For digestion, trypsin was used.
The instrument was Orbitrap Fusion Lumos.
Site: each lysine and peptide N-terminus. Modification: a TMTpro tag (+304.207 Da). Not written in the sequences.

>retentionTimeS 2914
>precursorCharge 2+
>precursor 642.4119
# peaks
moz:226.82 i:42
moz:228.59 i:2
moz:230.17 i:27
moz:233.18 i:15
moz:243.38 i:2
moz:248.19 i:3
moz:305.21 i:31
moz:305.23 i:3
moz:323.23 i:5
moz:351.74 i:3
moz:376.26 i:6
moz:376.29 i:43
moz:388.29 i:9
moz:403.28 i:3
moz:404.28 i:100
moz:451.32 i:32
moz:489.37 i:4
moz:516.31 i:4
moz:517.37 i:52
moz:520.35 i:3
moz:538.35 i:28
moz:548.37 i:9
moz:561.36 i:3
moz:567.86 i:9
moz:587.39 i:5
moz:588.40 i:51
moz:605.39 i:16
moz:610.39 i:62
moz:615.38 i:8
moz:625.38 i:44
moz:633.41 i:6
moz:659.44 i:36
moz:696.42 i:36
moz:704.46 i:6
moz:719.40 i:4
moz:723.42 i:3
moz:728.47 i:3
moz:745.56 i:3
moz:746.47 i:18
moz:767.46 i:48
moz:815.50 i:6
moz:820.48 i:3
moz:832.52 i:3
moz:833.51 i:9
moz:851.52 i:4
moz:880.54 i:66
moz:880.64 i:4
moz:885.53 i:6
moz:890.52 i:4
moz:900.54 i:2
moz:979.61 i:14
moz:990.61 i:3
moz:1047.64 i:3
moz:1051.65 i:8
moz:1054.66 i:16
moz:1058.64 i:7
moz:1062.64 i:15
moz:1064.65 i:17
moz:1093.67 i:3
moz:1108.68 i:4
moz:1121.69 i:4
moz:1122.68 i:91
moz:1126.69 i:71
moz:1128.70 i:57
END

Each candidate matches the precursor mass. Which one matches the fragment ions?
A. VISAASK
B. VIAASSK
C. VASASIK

It's B: VIAASSK. Matched b and y ions: 8 for A, 12 for B and 4 for C.

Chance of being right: 99%
Peak assignments: 404.28 is b1, 880.54 is y6, 517.37 is b2, 588.40 is b3, 767.46 is y5, 625.38 is y3, 376.29 is a1, 659.44 is b4, 696.42 is y4, 451.32 is y1, 305.21 is cleaved tag, 538.35 is y2, 746.47 is b5, 833.51 is b6, 815.50 is b6-H2O, 633.41 is precursor-H2O++, 489.37 is a2, 520.35 is y2-H2O, 728.47 is b5-H2O